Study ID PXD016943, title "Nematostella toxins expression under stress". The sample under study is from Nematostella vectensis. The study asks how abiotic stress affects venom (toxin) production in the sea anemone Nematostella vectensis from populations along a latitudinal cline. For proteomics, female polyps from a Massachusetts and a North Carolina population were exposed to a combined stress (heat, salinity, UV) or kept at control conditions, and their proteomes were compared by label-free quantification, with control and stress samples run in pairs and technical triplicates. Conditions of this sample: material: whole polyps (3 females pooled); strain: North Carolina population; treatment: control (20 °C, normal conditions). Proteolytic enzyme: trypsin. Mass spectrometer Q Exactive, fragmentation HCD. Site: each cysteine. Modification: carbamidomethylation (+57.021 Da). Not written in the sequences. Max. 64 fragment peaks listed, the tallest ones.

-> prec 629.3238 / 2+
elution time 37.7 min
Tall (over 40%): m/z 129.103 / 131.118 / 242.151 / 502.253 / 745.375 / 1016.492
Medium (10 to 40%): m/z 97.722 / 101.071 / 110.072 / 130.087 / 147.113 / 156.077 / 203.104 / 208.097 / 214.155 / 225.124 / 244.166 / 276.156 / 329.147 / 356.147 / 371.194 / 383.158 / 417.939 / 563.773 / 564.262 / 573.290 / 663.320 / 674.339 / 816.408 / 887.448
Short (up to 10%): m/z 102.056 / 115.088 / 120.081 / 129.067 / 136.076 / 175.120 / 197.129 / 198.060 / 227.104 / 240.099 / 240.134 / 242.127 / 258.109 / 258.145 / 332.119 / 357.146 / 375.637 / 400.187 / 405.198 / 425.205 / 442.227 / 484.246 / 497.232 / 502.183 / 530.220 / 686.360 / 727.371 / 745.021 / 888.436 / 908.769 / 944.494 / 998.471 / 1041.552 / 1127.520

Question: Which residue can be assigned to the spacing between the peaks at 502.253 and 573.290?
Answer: The distance between the peaks is 71.037, which fits the residue mass of alanine (A), 71.037.

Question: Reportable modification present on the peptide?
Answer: None.

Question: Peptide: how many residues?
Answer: The peptide has 12 residues.

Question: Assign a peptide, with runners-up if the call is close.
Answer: LQEAAATAPEEK
Certainty: 99%
Other candidates: none in contention

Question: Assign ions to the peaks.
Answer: {"Imm-Q": 101.071, "Imm-E": 102.056, "y1-H2O": 129.103, "y1-NH3": 130.087, "y1": 147.113, "a2": 214.155, "b2-NH3": 225.124, "internal PE": 227.104, "internal QE-H2O": 240.099, "b2": 242.151, "internal QE": 258.109, "y2-H2O": 258.145, "y2": 276.156, "internal QEA": 329.147, "internal PEE": 356.147, "b3": 371.194, "internal QEAA": 400.187, "y3": 405.198, "b4-NH3": 425.205, "b4": 442.227, "y4-H2O": 484.246, "y4": 502.253, "y11-H2O 2+": 563.773, "y11-NH3 2+": 564.262, "y5": 573.290, "y6": 674.339, "y7-H2O": 727.371, "y7": 745.375, "y8": 816.408, "y9": 887.448, "y10": 1016.492, "y11-NH3": 1127.520}

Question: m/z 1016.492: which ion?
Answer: That peak, m/z 1016.492, is y10: the last 10 residues (EAAATAPEEK), charge 1+.

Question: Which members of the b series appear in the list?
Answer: b2, b3 and b4.